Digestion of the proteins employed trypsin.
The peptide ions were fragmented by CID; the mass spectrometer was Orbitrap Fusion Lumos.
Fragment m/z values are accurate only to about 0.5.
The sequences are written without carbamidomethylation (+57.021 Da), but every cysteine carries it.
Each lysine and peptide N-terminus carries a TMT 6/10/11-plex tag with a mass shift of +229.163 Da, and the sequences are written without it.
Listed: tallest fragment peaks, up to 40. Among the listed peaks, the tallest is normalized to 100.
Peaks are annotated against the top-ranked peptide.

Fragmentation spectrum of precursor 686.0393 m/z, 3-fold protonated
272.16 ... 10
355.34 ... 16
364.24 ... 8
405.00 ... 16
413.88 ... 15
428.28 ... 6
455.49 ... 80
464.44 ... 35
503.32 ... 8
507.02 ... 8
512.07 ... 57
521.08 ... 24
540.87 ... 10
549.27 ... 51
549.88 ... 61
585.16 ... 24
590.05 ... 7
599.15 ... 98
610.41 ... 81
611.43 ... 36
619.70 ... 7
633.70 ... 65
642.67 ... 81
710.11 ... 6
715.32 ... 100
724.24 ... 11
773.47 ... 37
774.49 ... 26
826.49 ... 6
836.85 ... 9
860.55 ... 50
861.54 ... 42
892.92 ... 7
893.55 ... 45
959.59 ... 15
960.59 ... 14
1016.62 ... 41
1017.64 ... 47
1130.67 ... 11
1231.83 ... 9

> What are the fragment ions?
272.16 → y2
610.41 → y5
773.47 → y6
860.55 → y7
959.59 → y8
1016.62 → y9
503.32 → b3
364.24 → b5(2+)
826.49 → b6
413.88 → b6(2+)
464.44 → b7(2+)
521.08 → b8(2+)
549.27 → b9(2+)
599.15 → b10(2+)
642.67 → b11(2+)
724.24 → b12(2+)
836.85 → b14(2+)
892.92 → b15(2+)
355.34 → b5-H2O(2+)
512.07 → b8-H2O(2+)
590.05 → b10-H2O(2+)
611.43 → y5 iso1

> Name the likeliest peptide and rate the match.
  ASDHSVTLGVSYPQLPR [0.99]

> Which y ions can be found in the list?
y2, y5, y6, y7, y8 and y9.

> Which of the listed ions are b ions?
b3, b5, b6, b7, b8, b9, b10, b11, b12, b14 and b15.